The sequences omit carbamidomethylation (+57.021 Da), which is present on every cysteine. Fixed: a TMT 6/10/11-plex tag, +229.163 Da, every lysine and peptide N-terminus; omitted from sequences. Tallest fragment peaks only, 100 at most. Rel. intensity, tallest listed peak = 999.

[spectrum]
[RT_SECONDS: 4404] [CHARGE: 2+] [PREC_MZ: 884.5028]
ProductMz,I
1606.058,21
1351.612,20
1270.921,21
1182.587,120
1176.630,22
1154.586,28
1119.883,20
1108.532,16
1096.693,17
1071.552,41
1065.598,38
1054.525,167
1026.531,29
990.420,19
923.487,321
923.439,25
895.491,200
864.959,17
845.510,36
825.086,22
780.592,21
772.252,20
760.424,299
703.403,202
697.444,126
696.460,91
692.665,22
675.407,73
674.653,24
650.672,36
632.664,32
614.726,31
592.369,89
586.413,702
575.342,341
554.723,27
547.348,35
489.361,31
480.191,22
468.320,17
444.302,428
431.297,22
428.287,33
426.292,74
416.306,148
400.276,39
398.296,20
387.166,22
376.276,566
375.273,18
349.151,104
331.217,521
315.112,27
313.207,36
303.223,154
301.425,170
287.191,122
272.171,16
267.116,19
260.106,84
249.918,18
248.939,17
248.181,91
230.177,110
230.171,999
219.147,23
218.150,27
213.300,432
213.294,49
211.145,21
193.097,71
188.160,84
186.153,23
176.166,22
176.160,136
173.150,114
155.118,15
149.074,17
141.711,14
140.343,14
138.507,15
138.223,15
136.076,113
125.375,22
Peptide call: TLMQGYMQPLK (0.99)
Modifications: only the fixed ones | Molecular formula: C74[13C]8H136N16[15N]2O20S2 | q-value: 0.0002 | Protein match: Rho guanine nucleotide exchange factor 17 (Arhgef17, Q80U35) | Protein positions: 1080-1090 | Taxon: Mus musculus | Neutral mass: 1766.991 Da | Order not fixed by the main ion series: none
Identified fragments: 376.276 (y1) | 489.361 (y2) | 586.413 (y3) | 845.510 (y5) | 1065.598 (y7) | 331.217 (b1) | 444.302 (b2) | 575.342 (b3) | 703.403 (b4) | 760.424 (b5) | 923.487 (b6) | 1054.525 (b7) | 1182.587 (b8) | 696.460 (y4-H2O) | 697.444 (y4-NH3) | 1176.630 (y8-NH3) | 426.292 (b2-H2O) | 303.223 (a1) | 416.306 (a2) | 547.348 (a3) | 675.407 (a4) | 895.491 (a6) | 1026.531 (a7) | 1154.586 (a8) | 211.145 (int PL) | 260.106 (int MQ) | 349.151 (int QGY) | 480.191 (int MQGY) | 136.076 (immonium Y) | 230.171 (tag ion)

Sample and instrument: Source species: Mus musculus. Peptides were generated by digestion with trypsin. Note that the data were acquired on Q Exactive HF with HCD fragmentation.